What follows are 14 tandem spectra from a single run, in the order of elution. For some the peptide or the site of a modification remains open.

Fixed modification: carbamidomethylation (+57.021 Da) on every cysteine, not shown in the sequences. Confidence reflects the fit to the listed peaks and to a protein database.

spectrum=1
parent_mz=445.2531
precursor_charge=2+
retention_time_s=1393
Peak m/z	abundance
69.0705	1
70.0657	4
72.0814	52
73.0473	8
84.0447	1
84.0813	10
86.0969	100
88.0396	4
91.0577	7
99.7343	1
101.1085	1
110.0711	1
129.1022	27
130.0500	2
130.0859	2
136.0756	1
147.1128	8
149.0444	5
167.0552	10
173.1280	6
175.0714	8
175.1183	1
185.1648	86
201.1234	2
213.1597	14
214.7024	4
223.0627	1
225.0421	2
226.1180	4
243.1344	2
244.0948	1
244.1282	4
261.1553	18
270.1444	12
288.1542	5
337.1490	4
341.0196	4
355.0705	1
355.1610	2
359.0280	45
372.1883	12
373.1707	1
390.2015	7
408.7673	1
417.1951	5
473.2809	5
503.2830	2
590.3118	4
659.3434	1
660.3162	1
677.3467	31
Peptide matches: no confident match

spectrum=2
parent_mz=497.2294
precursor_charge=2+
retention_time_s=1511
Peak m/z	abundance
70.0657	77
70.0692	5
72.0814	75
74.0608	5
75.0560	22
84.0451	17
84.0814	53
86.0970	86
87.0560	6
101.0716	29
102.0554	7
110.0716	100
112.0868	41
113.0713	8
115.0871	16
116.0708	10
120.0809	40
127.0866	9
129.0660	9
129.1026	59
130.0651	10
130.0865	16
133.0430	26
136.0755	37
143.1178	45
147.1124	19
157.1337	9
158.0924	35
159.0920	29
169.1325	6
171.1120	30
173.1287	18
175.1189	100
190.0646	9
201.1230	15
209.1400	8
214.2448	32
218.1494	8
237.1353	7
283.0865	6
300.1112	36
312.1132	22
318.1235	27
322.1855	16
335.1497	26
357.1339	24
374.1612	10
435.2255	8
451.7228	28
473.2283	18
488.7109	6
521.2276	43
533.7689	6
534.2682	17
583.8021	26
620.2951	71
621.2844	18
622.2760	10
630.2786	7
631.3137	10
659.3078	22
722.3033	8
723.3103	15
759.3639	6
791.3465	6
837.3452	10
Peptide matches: unidentified

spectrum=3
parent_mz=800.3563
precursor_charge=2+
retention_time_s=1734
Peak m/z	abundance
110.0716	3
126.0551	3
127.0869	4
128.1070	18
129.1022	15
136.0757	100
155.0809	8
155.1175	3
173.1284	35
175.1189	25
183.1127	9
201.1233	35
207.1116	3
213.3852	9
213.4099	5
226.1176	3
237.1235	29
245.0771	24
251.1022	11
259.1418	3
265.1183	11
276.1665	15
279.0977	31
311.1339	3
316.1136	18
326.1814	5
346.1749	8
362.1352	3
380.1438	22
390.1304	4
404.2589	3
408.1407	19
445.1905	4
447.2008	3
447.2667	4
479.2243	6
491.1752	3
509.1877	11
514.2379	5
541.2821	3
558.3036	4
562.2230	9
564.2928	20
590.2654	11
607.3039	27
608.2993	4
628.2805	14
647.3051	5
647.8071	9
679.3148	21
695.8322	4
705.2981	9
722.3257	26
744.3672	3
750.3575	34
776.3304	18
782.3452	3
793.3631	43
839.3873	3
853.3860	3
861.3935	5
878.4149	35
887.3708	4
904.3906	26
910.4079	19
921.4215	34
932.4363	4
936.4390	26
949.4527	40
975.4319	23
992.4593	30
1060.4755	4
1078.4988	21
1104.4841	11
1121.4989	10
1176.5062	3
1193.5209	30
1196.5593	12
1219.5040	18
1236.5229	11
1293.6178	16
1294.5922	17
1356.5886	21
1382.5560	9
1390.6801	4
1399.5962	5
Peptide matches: no confident match

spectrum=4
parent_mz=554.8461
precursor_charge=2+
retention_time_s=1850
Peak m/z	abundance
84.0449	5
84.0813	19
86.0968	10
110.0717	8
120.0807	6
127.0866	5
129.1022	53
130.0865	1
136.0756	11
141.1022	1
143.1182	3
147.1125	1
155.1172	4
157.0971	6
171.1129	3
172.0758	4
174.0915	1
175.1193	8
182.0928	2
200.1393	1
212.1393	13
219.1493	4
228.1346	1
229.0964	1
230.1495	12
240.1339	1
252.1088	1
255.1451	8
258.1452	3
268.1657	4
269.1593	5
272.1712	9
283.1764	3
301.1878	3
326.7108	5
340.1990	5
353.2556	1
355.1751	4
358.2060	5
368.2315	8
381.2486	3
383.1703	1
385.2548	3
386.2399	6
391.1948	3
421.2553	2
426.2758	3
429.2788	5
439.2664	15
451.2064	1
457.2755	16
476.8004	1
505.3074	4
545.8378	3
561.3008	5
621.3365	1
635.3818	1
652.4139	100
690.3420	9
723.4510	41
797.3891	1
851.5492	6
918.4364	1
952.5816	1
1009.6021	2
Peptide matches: unassigned

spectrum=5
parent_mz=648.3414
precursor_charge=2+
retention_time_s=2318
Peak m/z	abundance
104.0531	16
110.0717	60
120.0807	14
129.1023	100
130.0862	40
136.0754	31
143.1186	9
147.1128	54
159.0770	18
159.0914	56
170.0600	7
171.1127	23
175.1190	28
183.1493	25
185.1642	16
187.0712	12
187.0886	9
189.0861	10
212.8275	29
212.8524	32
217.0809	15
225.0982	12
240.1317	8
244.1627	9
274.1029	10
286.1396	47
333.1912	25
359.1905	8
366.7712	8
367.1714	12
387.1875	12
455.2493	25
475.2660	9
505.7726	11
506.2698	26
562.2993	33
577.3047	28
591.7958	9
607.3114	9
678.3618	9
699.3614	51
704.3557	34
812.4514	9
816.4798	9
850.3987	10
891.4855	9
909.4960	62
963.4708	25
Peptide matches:
1. KGYEQKSAAWK (prob. 0.70)
Assignments: y1-H2O 129.1023, y1-NH3 130.0862, immonium Y 136.0754, y1 147.1128, immonium W 159.0914, y2 333.1912, y4 475.2660, y5 562.2993

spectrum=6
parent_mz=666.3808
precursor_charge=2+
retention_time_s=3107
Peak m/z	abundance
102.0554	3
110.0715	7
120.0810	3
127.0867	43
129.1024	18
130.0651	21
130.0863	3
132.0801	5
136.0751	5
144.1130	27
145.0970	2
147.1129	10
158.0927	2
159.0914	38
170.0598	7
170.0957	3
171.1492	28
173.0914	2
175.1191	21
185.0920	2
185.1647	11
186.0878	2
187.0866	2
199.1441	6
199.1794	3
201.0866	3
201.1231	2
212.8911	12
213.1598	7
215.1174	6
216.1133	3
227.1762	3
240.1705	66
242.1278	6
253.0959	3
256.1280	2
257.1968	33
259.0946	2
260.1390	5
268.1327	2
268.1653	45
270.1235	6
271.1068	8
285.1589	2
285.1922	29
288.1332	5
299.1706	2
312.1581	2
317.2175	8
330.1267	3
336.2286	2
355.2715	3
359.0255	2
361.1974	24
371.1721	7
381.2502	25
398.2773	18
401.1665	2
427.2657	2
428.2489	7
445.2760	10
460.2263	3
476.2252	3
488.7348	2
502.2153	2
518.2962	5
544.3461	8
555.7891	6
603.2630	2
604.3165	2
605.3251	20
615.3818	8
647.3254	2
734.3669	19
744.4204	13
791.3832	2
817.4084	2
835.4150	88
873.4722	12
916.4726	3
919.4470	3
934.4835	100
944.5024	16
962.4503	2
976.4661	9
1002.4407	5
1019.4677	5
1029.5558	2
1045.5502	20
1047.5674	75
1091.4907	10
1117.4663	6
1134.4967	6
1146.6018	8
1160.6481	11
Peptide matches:
1. KGVLNCLMIGVK (prob. 0.35)
Assignments: y1-H2O 129.1024, y1-NH3 130.0863, y1 147.1129, a3 257.1968, b3-NH3 268.1653, b3 285.1922, b4-NH3 381.2502, b4 398.2773, b8 916.4726, y8 934.4835, b9 1029.5558, y9 1047.5674
Probable second peptide in the scan: WTTAEEAVQGIK/2 at m/z 666.84, with b2 288.1332, y3 317.2175, y4 445.2760, y5 544.3461, y6 615.3818, y7 744.4204, y8 873.4722, y9 944.5024, y10 1045.5502, y11 1146.6018

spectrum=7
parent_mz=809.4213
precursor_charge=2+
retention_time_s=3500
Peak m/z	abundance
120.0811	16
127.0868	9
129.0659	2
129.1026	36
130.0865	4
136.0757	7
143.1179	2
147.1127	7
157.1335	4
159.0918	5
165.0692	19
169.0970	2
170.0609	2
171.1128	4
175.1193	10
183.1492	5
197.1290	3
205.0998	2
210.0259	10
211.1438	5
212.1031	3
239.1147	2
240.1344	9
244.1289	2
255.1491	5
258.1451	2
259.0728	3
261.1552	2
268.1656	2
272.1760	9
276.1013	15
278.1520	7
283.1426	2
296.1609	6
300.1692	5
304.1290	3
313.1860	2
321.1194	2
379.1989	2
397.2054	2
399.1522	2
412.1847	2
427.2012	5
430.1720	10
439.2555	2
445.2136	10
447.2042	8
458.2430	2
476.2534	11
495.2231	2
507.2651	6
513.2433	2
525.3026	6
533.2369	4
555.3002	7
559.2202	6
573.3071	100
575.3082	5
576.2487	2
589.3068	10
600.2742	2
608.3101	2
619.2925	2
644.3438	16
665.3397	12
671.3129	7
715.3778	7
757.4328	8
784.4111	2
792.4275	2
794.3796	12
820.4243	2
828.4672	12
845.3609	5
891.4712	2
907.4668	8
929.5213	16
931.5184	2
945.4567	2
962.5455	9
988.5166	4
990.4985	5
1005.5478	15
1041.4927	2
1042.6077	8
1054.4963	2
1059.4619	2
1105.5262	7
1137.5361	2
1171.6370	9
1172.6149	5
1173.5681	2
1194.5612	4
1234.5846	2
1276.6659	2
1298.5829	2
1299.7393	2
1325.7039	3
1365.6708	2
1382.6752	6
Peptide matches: unassigned

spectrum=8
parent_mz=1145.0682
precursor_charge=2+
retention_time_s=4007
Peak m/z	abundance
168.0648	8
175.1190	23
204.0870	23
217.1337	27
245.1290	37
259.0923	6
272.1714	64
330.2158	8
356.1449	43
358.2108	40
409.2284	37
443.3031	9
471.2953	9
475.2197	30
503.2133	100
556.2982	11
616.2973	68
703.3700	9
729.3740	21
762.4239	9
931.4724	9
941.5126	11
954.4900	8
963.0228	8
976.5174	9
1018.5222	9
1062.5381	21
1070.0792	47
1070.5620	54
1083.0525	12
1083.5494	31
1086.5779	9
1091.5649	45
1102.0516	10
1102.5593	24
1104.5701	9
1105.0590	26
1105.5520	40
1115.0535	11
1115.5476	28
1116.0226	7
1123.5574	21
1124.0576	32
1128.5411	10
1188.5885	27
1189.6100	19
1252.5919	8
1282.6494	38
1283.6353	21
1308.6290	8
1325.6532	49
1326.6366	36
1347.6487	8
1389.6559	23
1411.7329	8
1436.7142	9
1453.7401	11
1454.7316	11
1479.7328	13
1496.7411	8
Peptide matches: unknown

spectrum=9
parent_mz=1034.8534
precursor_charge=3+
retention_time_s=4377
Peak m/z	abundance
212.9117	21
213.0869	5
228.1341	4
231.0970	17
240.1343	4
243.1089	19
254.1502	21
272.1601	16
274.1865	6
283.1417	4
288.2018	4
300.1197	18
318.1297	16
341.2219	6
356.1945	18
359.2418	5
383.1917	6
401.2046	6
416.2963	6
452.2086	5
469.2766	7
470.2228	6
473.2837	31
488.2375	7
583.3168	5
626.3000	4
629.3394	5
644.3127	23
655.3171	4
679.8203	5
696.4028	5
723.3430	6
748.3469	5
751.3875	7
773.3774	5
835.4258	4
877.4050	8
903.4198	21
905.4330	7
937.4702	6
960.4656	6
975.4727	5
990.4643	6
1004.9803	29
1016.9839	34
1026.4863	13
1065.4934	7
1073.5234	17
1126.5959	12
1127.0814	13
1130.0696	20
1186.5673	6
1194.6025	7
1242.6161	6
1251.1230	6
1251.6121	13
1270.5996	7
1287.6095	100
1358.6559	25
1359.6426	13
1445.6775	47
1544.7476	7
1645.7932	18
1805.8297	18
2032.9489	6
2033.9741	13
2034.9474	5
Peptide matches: unassigned

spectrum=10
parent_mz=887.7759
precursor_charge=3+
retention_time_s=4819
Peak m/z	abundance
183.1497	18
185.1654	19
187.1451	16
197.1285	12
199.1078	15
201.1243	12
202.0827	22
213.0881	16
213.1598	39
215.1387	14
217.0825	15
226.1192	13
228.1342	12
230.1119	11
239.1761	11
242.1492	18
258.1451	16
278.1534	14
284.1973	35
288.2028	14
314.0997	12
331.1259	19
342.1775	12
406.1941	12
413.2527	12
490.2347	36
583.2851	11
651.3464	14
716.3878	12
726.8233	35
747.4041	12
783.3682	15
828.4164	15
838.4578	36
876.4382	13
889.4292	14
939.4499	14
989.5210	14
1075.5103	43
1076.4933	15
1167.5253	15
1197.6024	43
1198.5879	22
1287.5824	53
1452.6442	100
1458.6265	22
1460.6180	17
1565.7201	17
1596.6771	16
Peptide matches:
1. SNEINNIVIVIPDDLRDFGTCEK (prob. 0.60)
Assignments: b2 202.0827, y2-H2O 258.1451, b3-NH3 314.0997, b3 331.1259, INN internal 342.1775, y12(2+) 726.8233, y13(2+) 783.3682, y12 1452.6442, y13 1565.7201

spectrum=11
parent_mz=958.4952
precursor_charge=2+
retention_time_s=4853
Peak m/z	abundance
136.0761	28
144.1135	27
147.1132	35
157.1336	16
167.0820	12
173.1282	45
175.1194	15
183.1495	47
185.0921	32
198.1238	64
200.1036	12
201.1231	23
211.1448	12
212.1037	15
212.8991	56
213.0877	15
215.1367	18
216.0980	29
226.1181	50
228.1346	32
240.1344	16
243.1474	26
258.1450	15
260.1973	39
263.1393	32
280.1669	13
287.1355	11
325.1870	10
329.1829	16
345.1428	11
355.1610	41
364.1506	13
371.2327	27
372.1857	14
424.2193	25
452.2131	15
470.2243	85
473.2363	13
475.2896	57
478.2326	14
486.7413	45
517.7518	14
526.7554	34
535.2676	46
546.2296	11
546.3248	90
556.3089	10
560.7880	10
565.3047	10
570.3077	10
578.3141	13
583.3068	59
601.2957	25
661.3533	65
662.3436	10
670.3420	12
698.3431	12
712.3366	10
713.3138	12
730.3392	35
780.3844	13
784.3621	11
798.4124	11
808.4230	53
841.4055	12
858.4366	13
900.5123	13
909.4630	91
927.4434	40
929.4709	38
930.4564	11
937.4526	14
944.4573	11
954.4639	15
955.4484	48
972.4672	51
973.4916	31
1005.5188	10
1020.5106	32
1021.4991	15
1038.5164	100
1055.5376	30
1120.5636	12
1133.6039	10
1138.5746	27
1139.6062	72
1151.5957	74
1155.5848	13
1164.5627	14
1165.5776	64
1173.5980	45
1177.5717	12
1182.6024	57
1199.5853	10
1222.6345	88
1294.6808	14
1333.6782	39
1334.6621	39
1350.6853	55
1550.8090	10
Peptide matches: no peptide assigned

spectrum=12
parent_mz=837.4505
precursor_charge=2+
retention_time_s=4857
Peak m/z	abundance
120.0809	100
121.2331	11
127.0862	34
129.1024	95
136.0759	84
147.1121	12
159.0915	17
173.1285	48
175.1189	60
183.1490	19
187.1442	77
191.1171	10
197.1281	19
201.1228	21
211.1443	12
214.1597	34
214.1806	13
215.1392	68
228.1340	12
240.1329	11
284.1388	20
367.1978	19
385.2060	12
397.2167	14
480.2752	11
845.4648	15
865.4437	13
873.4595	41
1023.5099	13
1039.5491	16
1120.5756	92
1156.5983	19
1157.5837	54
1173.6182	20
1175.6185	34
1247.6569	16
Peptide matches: no reliable match

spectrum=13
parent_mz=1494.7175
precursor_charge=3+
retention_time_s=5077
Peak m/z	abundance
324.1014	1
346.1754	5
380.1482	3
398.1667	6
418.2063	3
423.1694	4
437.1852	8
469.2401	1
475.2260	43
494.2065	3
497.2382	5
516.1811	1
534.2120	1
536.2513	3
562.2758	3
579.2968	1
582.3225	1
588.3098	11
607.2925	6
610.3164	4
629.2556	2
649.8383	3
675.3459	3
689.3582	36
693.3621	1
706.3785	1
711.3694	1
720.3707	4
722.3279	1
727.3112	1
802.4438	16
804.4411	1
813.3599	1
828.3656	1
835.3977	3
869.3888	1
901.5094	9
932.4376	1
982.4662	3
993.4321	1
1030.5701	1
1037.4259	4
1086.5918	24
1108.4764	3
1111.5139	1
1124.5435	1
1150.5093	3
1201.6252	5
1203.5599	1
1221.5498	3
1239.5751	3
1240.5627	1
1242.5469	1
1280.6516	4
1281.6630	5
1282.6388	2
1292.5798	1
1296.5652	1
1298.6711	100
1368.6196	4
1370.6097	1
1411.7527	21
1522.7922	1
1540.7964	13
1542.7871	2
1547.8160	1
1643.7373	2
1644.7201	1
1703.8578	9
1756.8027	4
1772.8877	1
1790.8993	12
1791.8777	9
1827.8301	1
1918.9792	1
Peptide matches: unidentified

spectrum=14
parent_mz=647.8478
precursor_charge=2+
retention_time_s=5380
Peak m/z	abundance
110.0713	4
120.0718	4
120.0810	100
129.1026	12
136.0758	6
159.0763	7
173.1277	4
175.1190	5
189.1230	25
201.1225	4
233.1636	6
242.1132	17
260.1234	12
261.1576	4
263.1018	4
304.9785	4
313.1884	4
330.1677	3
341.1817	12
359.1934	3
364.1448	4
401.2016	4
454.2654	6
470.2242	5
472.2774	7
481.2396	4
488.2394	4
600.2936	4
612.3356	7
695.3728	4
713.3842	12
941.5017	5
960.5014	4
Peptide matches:
1. TGTVLSATLDFLG (prob. 0.90)
Assignments: immonium F 120.0810, b2 159.0763, TV-CO internal 173.1277, y2 189.1230, TV internal 201.1225, FL-CO internal 233.1636, b3-H2O 242.1132, b3 260.1234, FL internal 261.1576, DF internal 263.1018, TLD internal 330.1677, b4-H2O 341.1817, b4 359.1934, ATLD internal 401.2016, b5-H2O 454.2654, b5 472.2774, b7-H2O 612.3356, b8-H2O 713.3842, b10-H2O 941.5017

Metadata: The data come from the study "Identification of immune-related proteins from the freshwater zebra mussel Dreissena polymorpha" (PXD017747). This sample is of Dreissena polymorpha origin. For digestion, trypsin was used. The peptides were measured on Q Exactive HF.